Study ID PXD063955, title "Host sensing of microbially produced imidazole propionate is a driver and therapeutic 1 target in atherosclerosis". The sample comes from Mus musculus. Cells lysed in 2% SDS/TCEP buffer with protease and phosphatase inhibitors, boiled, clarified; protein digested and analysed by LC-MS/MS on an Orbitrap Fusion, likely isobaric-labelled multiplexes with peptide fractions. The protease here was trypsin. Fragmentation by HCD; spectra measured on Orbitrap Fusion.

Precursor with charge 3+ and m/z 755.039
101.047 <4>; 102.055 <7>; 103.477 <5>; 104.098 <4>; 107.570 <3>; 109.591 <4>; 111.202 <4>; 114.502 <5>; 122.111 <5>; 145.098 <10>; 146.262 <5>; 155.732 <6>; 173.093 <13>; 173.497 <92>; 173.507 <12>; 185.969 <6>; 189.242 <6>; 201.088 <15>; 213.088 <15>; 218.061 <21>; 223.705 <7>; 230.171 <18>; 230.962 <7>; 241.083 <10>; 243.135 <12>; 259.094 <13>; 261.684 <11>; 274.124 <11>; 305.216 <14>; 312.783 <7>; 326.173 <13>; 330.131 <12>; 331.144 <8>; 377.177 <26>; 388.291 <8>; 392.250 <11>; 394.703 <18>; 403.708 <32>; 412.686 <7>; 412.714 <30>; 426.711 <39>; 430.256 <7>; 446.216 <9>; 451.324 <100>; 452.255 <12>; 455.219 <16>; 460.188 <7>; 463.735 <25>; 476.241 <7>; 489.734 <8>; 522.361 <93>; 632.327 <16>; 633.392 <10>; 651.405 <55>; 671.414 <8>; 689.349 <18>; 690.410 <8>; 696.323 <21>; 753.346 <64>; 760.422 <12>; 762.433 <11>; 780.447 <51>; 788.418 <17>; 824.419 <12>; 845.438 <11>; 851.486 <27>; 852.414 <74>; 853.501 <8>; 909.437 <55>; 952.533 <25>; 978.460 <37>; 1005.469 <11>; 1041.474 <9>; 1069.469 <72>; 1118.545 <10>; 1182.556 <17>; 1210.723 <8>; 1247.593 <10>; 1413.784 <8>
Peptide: (+304.21)-M(+15.99)EDGVGC(+57.02)LETAEEAK(+304.21)
Estimated confidence: 0.99
Modifications: a TMTpro tag on the N-terminus, oxidation on M1, carbamidomethylation on C7 and a TMTpro tag on K15
Formula: C81[13C]14H157N19[15N]4O35S2
Share of listed intensity explained: 63%
Bond coverage: 13 of 14
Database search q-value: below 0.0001
Protein: Myosin-9 (Myh9, Q8VDD5)
Residues: 1373-1387
Organism: Mus musculus
Precursor neutral mass: 2262.095 Da
Annotated peaks: 102.055 (immonium E), 145.098 (int TA-28), 173.093 (int TA), 201.088 (int AE), 218.061 (int GC(+57.02)), 241.083 (int EE-18), 243.135 (int LE), 259.094 (int EE), 261.684 (y2(2+)), 274.124 (int C(+57.02)L), 305.216 (cleaved tag), 330.131 (int AEE), 331.144 (int GC(+57.02)L), 451.324 (y1), 452.255 (b1), 460.188 (int GC(+57.02)LE), 522.361 (y2), 632.327 (b3-64), 633.392 (y3-18), 651.405 (y3), 689.349 (b4-64), 696.323 (b3), 753.346 (b4), 762.433 (y4-18), 780.447 (y4), 788.418 (b5-64), 824.419 (a5), 845.438 (b6-64), 851.486 (y5), 852.414 (b5), 909.437 (b6), 952.533 (y6), 1005.469 (b7-64), 1041.474 (a7), 1069.469 (b7), 1182.556 (b8), 1247.593 (b9-64)